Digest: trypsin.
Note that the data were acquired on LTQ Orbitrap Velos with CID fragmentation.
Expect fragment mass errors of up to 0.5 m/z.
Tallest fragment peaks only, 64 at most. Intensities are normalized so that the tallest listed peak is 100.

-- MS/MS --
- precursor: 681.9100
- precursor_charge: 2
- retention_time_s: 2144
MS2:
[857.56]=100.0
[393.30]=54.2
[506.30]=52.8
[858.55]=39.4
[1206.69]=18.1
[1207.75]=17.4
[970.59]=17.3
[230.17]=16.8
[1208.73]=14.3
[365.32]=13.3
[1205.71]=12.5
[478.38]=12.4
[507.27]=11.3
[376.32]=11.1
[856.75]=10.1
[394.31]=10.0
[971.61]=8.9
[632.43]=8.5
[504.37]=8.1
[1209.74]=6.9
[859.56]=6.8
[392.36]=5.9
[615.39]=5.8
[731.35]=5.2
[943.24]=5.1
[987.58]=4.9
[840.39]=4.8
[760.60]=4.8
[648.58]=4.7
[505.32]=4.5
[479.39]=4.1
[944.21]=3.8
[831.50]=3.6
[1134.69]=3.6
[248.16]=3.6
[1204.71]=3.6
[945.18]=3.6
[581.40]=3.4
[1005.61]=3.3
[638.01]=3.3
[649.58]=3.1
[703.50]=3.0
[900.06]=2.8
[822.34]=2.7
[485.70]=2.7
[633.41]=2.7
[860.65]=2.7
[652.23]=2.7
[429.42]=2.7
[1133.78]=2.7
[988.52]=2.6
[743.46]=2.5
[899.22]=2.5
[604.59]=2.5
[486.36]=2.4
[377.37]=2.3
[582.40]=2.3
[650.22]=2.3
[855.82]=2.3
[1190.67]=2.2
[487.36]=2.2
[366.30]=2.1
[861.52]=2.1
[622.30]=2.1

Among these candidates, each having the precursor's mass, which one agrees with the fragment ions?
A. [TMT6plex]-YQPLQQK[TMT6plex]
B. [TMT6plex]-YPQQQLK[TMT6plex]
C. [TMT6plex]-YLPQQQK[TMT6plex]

(C)
b and y ions matched in the spectrum: 9 for A, 5 for B and 13 for C.

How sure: 99%
Fragment annotation: y5 at 857.56, b1 at 393.30, b2 at 506.30, y5+i at 858.55, y6 at 970.59, a1 at 365.32, a2 at 478.38, b2+i at 507.27, y1 at 376.32, b1+i at 394.31, y6+i at 971.61, y3 at 632.43, y2 at 504.37, b5 at 859.56, y3-NH3 at 615.39, b4 at 731.35, b6 at 987.58, y4 at 760.60, a5 at 831.50, a4 at 703.50, y3+i at 633.41, b5+i at 860.65, y5^2 at 429.42, b6+i at 988.52, y4-NH3 at 743.46, y1+i at 377.37